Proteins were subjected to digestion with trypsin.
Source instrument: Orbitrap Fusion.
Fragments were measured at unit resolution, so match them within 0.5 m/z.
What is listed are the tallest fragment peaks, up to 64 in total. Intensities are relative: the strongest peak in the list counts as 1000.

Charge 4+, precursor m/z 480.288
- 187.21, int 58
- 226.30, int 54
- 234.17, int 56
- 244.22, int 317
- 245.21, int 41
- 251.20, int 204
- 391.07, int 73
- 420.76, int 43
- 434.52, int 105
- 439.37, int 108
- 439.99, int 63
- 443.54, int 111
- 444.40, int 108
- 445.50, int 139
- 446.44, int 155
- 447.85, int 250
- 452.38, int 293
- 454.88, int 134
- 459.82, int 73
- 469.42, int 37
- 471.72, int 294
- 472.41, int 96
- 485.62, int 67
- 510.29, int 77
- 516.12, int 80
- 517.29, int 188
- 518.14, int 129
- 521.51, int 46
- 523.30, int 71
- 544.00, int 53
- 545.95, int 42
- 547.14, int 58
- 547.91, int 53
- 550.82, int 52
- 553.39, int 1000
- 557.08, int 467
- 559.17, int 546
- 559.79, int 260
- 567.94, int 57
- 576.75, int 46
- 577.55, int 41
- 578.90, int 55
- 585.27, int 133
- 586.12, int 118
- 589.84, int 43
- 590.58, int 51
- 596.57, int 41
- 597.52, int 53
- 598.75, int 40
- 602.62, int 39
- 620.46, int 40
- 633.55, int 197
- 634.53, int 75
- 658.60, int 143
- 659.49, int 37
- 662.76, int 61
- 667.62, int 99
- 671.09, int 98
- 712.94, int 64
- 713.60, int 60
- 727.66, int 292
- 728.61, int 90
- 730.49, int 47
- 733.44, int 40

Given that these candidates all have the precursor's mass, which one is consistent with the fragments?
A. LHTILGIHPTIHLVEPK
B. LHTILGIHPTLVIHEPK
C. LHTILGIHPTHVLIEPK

The answer is A. b and y ions that find a matching peak: 21 for A, 18 for B and 16 for C.

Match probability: 0.99
What each peak is:
m/z 559.17: b15+++
m/z 557.08: y15+++
m/z 244.22: y2
m/z 727.66: y13++
m/z 447.85: y12+++
m/z 251.20: b2
m/z 633.55: y11-H2O++
m/z 517.29: y9++ or y14-H2O+++
m/z 658.60: b12-H2O++
m/z 445.50: b12+++
m/z 585.27: y5
m/z 443.54: b8++
m/z 434.52: b8-H2O++
m/z 667.62: b12++
m/z 671.09: y12++
m/z 472.41: y4
m/z 516.12: b14+++
m/z 730.49: b7-H2O